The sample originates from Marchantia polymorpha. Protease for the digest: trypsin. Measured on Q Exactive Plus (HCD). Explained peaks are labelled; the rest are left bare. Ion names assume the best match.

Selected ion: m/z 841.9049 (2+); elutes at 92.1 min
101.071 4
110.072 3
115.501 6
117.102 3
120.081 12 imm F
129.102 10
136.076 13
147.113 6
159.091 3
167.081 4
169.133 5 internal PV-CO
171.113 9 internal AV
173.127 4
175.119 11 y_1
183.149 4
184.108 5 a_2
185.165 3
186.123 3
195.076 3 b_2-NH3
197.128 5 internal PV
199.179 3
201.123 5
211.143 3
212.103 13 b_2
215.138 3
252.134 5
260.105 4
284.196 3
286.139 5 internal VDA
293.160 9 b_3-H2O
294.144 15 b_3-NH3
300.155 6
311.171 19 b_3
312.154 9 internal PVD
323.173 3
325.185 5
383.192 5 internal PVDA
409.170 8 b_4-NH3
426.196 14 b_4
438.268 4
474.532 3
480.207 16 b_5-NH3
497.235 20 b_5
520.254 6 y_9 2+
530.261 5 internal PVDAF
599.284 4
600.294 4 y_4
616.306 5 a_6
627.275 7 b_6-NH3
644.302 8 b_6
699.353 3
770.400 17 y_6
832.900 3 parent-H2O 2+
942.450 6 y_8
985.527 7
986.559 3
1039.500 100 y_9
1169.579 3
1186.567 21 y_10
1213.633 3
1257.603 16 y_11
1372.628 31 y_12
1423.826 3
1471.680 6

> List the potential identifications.
NPVDAFPGDAVFFMR [confident]

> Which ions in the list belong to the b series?
b2, b3, b4, b5 and b6.